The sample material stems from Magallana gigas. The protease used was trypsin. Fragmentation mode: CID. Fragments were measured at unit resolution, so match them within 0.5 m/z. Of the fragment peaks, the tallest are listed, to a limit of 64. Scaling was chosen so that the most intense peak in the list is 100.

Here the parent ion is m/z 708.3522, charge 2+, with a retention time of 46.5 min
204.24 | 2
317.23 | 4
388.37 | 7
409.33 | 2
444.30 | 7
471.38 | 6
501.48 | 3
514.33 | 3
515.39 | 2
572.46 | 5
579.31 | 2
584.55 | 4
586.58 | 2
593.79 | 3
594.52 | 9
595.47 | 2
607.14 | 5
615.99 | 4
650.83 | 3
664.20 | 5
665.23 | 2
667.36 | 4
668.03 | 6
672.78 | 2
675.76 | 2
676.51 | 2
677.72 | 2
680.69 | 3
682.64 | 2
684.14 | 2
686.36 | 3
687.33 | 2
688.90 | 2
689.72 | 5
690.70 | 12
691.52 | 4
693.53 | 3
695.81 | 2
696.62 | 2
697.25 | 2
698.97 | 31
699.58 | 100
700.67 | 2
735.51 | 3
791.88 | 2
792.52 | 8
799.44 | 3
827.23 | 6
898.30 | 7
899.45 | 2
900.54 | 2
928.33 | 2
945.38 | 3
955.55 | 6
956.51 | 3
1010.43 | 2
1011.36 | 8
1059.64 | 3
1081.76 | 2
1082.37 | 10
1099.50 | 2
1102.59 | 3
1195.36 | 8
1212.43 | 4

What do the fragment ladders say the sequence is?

The precursor sits at m/z 708.3522 with charge 2+, so the neutral mass is 1414.690 Da.

y ladder as read from the C-terminus, with water plus a proton (19.018) as the base:
y2 204.24: +185.22 = a gap consistent with A + N, or G + K/Q
y3 317.23: +112.99 = L/I
y4 388.37: +71.14 = A
y5 501.48: +113.11 = L/I
y6 572.46: +70.98 = A
y7 735.51: +163.05 = Y
y8 792.52: +57.01 = G
y9 955.55: +163.03 = Y
y10 1102.59: +147.04 = a gap consistent with F, or M(+15.99)
From the final y ion to the whole peptide (MH+): 313.11 = an open gap

What the steps support is [313.11][147.04]YGYALAL[185.22]; they leave the rest open. L stands for leucine or isoleucine, which have the same mass.

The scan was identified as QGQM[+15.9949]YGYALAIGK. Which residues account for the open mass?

The gap of 313.11 is QGQ, calculated 313.139.
The gap of 147.04 is M[+15.9949], calculated 147.035.
The gap of 185.22 is GK, calculated 185.116.
Peptide mass: 1414.691 Da (calculated).

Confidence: 99%
Peak identities: 699.58 [parent-H2O²⁺], 1082.37 [b10-NH3], 792.52 [y8], 1011.36 [b9-NH3], 444.30 [b4-NH3], 898.30 [b8-NH3], 388.37 [y4], 955.55 [y9], 572.46 [y6], 664.20 [b6-NH3], 615.99 [y11²⁺], 317.23 [y3], 501.48 [y5], 1102.59 [y10], 735.51 [y7], 956.51 [y9 iso1], 204.24 [y2], 1099.50 [b10], 665.23 [b6-NH3 iso1], 899.45 [b8-NH3 iso1], 1010.43 [b9-H2O]